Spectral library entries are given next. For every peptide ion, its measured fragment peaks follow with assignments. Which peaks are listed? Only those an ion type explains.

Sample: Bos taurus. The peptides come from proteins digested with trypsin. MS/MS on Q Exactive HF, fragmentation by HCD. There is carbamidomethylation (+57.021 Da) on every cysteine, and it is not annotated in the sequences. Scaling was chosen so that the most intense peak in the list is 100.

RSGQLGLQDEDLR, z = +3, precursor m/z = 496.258
143.118 Th / 15 int LG-CO
171.113 Th / 6 int LG
175.119 Th / 26 y1
288.203 Th / 77 y2
401.223 Th / 6 a4
403.230 Th / 12 y3
429.220 Th / 56 b4
514.307 Th / 10 a5
532.274 Th / 18 y4
542.299 Th / 11 b5
571.328 Th / 9 a6
582.297 Th / 6 b6-NH3
599.326 Th / 100 b6
647.297 Th / 42 y5
684.414 Th / 18 a7
712.412 Th / 22 b7
757.342 Th / 8 y6-H2O
758.331 Th / 23 y6-NH3
775.357 Th / 32 y6
945.466 Th / 9 y8
Assignment confidence: 0.99

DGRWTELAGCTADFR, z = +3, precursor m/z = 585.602
159.092 Th / 41 W immonium
175.119 Th / 92 y1
322.187 Th / 100 y2
508.250 Th / 27 y4
609.296 Th / 39 y5
717.330 Th / 19 a6
745.323 Th / 62 b6
826.353 Th / 49 y7
858.411 Th / 17 b7
859.412 Th / 18 b7 iso1
897.387 Th / 26 y8
Assignment confidence: 0.99

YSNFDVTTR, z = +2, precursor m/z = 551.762
158.092 Th / 39 y1-NH3
175.119 Th / 100 y1
223.108 Th / 69 a2
251.104 Th / 31 b2
377.214 Th / 42 y3
476.280 Th / 66 y4
591.311 Th / 67 y5
738.373 Th / 50 y6
852.421 Th / 73 y7
939.457 Th / 72 y8
Assignment confidence: 0.99